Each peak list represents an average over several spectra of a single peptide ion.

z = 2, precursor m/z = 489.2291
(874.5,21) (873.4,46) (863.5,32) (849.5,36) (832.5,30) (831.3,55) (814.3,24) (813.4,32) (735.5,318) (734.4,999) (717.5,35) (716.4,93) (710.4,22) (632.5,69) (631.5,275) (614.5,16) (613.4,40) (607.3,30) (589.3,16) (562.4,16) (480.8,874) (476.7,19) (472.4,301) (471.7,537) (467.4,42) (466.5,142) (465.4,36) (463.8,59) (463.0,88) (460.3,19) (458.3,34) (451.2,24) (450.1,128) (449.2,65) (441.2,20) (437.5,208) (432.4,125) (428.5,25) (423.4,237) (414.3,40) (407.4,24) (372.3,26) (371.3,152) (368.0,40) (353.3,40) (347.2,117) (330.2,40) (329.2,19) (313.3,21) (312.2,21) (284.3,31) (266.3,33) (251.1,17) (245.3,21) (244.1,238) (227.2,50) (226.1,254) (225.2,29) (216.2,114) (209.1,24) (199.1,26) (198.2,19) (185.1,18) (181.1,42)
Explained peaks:
284.3: y2 +HK
371.3: y3 +S
631.5: y5 +FL
734.4: y6 +C
863.5: y7 +E
432.4: y7++
244.1: b2 +NE
347.2: b3 +C
607.3: b5 +FL
266.3: y2-H2O
353.3: y3-H2O
613.4: y5-H2O
716.4: y6-H2O
423.4: y7-H2O++
226.1: b2-H2O
330.2: b3-NH3
589.3: b5-H2O
813.4: b7-H2O
216.2: a2
372.3: y3 isotope
614.5: y5-H2O isotope
632.5: y5 isotope
717.5: y6-H2O isotope
735.5: y6 isotope
Interpretation: NECFLSHK (confidence 0.99)
Chemical formula: C42H64N12O13S
Explained intensity: 51%
Residues the ladder does not order: F4-L5, H7-K8

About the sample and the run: The sample was obtained from Bos taurus. How were the ions fragmented? By CID. Fragment masses are of low resolution, good to about 0.5 m/z.